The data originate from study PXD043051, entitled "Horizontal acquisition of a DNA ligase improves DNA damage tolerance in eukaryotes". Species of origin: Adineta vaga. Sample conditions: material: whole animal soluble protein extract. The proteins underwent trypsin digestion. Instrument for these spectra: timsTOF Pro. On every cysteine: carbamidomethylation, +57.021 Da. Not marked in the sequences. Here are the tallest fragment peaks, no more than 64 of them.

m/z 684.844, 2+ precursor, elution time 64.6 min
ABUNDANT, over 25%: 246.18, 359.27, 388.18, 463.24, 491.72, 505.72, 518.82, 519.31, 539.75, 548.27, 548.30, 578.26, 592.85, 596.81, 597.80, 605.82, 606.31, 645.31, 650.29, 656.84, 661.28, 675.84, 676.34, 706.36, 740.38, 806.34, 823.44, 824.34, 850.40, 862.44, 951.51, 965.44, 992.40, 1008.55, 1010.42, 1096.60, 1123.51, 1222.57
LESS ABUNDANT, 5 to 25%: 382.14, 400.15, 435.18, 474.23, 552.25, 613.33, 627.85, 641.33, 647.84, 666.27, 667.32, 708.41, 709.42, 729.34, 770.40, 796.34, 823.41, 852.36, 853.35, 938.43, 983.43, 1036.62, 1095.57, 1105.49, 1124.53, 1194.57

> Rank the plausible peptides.
GTDSGKDYWLVK (0.99)

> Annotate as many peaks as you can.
{"676.34": "p-NH3 2+", "1010.42": "b9", "1008.55": "y8", "1123.51": "b10", "824.34": "b8", "675.84": "p-H2O 2+", "661.28": "b7", "548.30": "y9 2+", "605.82": "y10 2+", "823.44": "y6", "388.18": "internal DSGK", "1222.57": "b11", "992.40": "b9-H2O", "359.27": "y3", "246.18": "y2", "578.26": "internal DYWL", "505.72": "b9 2+", "806.34": "b8-H2O", "596.81": "y10-H2O 2+", "463.24": "internal YWL", "951.51": "y7", "708.41": "y5", "1105.49": "b10-H2O", "796.34": "a8", "1095.57": "y9", "400.15": "b5-H2O"}

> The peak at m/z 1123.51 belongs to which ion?
What appears at m/z 1123.51 is b10, namely the first 10 residues (GTDSGKDYWL), charge 1+.

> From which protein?
G-protein coupled receptors family 1 profile domain-containing protein (XAT740_LOCUS3026, A0A813SUJ6, Adineta ricciae), residues 288 to 299; the same sequence is also encoded elsewhere (other genes: 14).

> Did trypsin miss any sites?
The missed-cleavage count is 1, with no cut after K6.

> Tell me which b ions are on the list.
b7, b8, b9, b10 and b11.